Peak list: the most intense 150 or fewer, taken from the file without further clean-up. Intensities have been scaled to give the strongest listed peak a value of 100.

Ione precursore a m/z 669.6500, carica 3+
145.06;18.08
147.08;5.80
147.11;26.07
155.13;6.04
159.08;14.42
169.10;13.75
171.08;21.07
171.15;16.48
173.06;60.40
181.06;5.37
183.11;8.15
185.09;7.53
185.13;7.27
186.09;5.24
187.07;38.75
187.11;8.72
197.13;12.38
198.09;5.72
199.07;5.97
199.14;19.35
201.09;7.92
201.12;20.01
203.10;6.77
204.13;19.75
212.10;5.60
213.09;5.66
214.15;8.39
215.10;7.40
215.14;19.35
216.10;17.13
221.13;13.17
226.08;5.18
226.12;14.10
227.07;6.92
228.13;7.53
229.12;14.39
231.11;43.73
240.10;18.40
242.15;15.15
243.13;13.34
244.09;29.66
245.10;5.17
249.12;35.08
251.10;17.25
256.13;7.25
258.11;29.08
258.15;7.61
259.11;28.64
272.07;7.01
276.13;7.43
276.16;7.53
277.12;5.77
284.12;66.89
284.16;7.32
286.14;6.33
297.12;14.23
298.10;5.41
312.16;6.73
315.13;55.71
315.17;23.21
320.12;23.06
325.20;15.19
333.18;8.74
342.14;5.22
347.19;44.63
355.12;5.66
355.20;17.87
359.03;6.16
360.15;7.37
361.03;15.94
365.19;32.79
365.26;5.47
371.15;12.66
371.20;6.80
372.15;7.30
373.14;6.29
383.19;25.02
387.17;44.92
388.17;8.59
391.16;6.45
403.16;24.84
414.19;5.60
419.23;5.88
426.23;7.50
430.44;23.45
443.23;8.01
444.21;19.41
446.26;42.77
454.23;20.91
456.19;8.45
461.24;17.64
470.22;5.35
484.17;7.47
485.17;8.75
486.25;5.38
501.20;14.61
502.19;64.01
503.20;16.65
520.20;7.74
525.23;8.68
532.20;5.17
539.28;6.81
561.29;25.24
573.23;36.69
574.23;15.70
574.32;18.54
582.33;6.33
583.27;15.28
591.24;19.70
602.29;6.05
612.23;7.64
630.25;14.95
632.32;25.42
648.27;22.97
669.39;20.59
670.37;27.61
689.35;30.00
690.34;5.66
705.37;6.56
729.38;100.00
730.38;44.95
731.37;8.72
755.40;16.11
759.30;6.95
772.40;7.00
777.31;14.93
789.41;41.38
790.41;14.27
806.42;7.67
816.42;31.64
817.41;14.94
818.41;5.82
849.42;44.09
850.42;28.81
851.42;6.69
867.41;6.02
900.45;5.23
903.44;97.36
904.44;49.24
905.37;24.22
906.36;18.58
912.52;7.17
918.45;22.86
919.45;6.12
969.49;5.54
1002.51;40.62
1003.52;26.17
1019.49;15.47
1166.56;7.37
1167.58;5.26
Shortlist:
1) EFQDAGEQVVSSPADVAEK as its M+1 isotope | good, 90%
Mods: none; Theoretical neutral mass: 2004.9276 Da; Matched intensity: 46%; Protein's organism: Homo sapiens; Observed mass: 2005.928 Da (M+1 peak)
Annotated peaks:
* 729.38 = y7
* 903.44 = y9
* 284.12 = internal PAD
* 502.19 = b4-H2O
* 315.13 = internal QDA
* 904.44 = y9 isotope
* 387.17 = b3-H2O
* 347.19 = y3
* 446.26 = y4
* 1002.51 = y10
* 573.23 = b5-H2O
* 249.12 = a2
* 365.19 = y7++
* 816.42 = y8
* 244.09 = internal DAG
* 258.11 = internal AGE
* 1003.52 = y10 isotope
* 147.11 = y1
* 632.32 = y6
* 561.29 = y5
* 383.19 = internal PADV
* 905.37 = b8
* 648.27 = b6
* 454.23 = internal PADVA
* 591.24 = b5
* 240.10 = internal AGE-H2O
* 503.20 = b4-H2O isotope
* 574.23 = b5-H2O isotope
* 583.27 = internal PADVAE
* 630.25 = b6-H2O
* 777.31 = b7
* 388.17 = b3-H2O isotope
* 443.23 = y9-H2O++
* 520.20 = b4
* 258.15 = y2-H2O
* 276.16 = y2
* 372.15 = internal QDAG
* 256.13 = internal SPA
* 759.30 = b7-H2O
* 371.20 = internal VSSP
* 391.16 = internal FQD
* 286.14 = internal ADV
* 373.14 = internal DAGE
* 277.12 = b2
* 245.10 = internal DAG isotope

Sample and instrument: Taxonomy: Homo sapiens. Recorded for this sample: material: eutopic endometrial stromal cells; clinical group: control (no endometriosis); method: SILAC spike-in standard, Q Exactive LC-MS/MS. Digested with trypsin. Ions fragmented via HCD.